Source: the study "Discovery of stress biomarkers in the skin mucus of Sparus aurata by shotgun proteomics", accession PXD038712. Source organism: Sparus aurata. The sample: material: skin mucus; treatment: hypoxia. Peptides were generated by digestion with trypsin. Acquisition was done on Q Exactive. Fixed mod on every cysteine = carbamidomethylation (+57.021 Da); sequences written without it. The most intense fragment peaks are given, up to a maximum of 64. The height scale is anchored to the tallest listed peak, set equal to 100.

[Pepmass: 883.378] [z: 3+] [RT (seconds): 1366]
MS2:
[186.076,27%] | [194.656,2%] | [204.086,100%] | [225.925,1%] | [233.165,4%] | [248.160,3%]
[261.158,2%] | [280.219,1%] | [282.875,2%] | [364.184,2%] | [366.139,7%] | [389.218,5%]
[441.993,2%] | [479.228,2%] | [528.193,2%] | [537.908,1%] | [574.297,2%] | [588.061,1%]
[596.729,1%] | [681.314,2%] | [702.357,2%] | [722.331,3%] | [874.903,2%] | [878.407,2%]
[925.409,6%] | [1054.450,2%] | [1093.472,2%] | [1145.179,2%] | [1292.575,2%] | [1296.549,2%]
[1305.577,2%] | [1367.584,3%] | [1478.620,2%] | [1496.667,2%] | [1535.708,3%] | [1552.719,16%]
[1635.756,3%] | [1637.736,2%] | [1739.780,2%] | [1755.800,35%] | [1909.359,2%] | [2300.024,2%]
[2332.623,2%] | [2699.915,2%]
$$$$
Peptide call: LFQANQEGSTN(+1095.40)DTK
Probability: 0.90
Alternatives: none
Molecular formula: C106H170N22O56 | Monoisotopic mass: 2647.1131 Da | Observed mass: 2647.112 Da | Order not shown by the fragments: L1-F2, G8-D12, T13-K14
Peak labels:
  186.076 oxonium HexNAc-H2O
  204.086 oxonium HexNAc
  233.165 a(2)
  248.160 y(2)
  261.158 b(2)
  366.139 oxonium HexHexNAc
  389.218 b(3)
  528.193 oxonium Hex2HexNAc
  574.297 b(5)
  702.357 b(6)
  722.331 y(7)
  878.407 Y1^2
  1093.472 y(10)
  1292.575 y(12)
  1305.577 b(12)
  1552.719 Y0
  1755.800 Y1